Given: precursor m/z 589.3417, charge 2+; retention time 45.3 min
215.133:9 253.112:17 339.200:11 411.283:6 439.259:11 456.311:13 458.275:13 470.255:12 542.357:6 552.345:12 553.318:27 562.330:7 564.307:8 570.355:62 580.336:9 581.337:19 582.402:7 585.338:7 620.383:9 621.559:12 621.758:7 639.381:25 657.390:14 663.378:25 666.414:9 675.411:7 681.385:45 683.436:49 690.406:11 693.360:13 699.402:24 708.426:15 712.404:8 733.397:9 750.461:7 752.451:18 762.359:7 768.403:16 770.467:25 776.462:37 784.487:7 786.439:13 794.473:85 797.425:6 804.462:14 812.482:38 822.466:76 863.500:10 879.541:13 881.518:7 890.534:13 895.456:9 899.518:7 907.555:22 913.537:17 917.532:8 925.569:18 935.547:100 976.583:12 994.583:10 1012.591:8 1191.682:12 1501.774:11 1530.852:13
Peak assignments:
- y2, 253.112
- y5, 580.336
- y6, 708.426
- y7, 822.466
- y8, 935.547
- b4, 470.255
- b6, 699.402
- b7, 812.482
- b8, 925.569
- b9, 1012.591
- y5-H2O, 562.330
- y6-H2O, 690.406
- y7-H2O, 804.462
- y8-H2O, 917.532
- b5-NH3, 581.337
- b6-H2O, 681.385
- b7-H2O, 794.473
- b8-H2O, 907.555
- b9-H2O, 994.583
- a2, 215.133
- a7, 784.487
- int KTIL, 456.311
Proposed peptide: EIINKTILSF (confidence 99%)
Modifications: none | Organism: Homo sapiens | Observed mass: 1176.669 Da | Residues the ladder does not order: E1-I2

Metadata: Derived from Homo sapiens. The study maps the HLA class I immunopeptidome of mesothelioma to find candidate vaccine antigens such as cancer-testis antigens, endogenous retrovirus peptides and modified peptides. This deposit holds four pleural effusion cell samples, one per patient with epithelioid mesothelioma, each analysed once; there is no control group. No protease was used to prepare these peptides. Analysis was carried out on Bruker Daltonics timsTOF series.